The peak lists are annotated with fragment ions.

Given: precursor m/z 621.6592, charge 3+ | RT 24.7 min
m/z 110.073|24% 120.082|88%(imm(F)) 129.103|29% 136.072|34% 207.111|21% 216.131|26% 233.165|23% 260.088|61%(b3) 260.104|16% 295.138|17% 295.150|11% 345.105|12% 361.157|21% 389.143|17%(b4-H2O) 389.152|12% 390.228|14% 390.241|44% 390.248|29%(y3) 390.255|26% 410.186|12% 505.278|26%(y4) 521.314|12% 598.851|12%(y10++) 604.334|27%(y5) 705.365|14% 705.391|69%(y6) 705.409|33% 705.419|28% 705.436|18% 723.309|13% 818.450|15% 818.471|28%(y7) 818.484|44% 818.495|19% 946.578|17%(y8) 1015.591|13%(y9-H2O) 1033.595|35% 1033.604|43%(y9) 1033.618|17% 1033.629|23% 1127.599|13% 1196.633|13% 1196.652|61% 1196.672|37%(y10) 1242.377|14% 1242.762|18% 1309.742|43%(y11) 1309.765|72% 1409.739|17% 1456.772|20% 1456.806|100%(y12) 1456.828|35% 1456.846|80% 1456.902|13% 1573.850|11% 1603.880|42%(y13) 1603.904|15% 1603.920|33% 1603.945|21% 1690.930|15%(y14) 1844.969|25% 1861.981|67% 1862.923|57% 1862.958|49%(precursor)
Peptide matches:
#1 DGSFFLYSKLTVDKSR: fairly high, 90%
Modified residues: none; Calculated mass: 1861.9574 Da; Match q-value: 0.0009; Neutral mass: 1861.956 Da

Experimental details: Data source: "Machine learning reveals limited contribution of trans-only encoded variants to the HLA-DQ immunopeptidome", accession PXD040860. The biological material was derived from Homo sapiens. Conditions of this sample: run type: fraction series; strain: IHW09063; material: HLA-homozygous B lymphoblastoid cells; medium: RPMI with 15% fetal bovine serum and sodium pyruvate; extract: HLA-DQ-bound peptides (SPVL3 antibody affinity eluate); fraction: RP-HPLC fraction 23. The peptides under study were measured in the absence of a protease digestion step. Instrument of acquisition: TripleTOF 5600.